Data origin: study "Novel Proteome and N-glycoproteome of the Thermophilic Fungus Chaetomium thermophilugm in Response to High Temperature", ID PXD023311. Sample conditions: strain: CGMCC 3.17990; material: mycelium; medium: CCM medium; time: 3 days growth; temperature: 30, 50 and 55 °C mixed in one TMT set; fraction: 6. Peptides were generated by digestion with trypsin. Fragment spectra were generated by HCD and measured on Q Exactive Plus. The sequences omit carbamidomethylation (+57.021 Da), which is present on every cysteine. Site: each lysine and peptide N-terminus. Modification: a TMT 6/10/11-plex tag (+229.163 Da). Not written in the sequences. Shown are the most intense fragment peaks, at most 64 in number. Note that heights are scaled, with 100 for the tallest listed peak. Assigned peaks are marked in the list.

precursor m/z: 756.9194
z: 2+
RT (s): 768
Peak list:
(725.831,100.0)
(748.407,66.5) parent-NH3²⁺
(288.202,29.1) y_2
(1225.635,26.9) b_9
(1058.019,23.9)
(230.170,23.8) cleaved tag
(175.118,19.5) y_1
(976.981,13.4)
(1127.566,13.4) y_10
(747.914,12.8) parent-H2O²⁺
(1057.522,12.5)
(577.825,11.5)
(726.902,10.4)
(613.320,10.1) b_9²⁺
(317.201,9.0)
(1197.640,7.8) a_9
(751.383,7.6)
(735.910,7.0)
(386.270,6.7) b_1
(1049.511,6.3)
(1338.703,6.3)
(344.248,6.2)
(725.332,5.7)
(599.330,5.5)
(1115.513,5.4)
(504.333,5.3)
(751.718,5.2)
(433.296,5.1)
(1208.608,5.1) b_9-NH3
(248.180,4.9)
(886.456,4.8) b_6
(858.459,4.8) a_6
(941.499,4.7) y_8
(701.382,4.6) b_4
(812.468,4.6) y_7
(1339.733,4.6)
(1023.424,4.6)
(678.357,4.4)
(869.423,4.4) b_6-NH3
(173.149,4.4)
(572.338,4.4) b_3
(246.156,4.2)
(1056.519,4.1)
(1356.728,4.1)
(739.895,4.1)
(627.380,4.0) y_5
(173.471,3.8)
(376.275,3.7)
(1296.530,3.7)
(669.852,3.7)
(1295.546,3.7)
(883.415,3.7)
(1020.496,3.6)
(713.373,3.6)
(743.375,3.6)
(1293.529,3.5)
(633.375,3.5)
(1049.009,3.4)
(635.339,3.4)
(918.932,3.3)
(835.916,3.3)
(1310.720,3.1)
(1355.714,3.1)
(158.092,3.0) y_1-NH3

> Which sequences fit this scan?
RGEENAPLELR
P(correct): 99%

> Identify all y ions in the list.
y1, y2, y5, y7, y8 and y10.